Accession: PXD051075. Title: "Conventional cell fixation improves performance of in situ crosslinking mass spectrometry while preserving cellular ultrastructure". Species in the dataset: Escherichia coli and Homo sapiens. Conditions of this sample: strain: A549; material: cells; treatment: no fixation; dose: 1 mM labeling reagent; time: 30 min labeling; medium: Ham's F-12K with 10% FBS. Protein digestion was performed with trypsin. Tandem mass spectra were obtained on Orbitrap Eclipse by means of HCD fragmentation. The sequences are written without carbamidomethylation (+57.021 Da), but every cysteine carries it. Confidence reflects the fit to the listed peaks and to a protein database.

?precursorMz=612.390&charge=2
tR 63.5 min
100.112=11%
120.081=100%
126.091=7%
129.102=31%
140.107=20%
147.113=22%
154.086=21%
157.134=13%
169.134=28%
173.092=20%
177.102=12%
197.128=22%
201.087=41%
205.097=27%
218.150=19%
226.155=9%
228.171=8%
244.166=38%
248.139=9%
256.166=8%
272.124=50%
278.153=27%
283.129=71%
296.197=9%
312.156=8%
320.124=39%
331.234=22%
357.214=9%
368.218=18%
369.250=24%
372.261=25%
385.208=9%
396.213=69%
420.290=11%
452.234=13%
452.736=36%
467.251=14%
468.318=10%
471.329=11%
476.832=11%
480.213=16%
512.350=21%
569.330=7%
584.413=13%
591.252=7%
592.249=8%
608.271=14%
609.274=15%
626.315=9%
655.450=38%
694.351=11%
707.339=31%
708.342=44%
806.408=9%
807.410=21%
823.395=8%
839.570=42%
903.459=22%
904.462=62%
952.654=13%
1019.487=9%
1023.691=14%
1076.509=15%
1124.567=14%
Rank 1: AEAIK(+56.03)ALVKPK
Certainty: 90%
Elemental formula: C57H102N14O15
Intensity explained: 33%
Cleavages seen: 9 of 10
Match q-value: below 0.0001
Organism: Homo sapiens
Residues whose order the peaks leave open: A1-E2
Assigned peaks: 272.124 (b3), 839.570 (y7), 201.087 (b2), 244.166 (y2), 655.450 (y6), 129.102 (y1-H2O), 372.261 (y3), 369.250 (internal AIK(+56.03)), 147.113 (y1), 512.350 (y9++), 173.092 (a2), 1023.691 (y9), 584.413 (y5), 952.654 (y8), 471.329 (y4), 476.832 (y8++), 420.290 (y7++), 468.318 (y8-NH3++), 385.208 (b4), 226.155 (y2-H2O), 357.214 (a4), 569.330 (b5)